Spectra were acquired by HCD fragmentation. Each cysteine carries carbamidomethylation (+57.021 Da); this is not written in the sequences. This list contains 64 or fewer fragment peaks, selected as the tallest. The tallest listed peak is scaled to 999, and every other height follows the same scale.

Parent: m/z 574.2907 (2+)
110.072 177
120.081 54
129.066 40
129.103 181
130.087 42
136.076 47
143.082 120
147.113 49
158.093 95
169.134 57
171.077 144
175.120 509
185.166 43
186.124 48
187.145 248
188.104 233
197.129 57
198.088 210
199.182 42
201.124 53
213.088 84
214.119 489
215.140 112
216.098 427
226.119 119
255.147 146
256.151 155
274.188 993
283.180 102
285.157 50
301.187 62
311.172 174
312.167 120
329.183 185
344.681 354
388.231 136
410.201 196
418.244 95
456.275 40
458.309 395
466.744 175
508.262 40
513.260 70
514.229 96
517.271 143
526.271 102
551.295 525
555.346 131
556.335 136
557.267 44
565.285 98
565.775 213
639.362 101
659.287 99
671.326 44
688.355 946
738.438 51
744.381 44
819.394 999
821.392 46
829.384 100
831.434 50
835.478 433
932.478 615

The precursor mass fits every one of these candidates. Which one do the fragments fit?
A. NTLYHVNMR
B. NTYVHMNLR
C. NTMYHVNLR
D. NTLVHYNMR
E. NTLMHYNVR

Candidate E. The matched b and y ions number 8 for A, 5 for B, 5 for C, 8 for D and 13 for E.

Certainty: 99%
Assigned peaks:
- 110.072: Imm-H
- 136.076: Imm-Y
- 158.093: y1-NH3
- 175.120: y1
- 186.124: int NV-CO
- 187.145: int TL-CO
- 188.104: a2
- 197.129: int TL-H2O
- 198.088: b2-H2O
- 214.119: int NV
- 215.140: int TL
- 216.098: b2
- 274.188: y2
- 301.187: a3
- 311.172: b3-H2O
- 329.183: b3
- 344.681: y5(2+)
- 388.231: y3
- 410.201: y6(2+)
- 466.744: y7(2+)
- 508.262: y8-H2O(2+)
- 517.271: y8(2+)
- 551.295: y4
- 565.285: prec-H2O(2+)
- 565.775: prec-NH3(2+)
- 671.326: y5-NH3
- 688.355: y5
- 819.394: y6
- 932.478: y7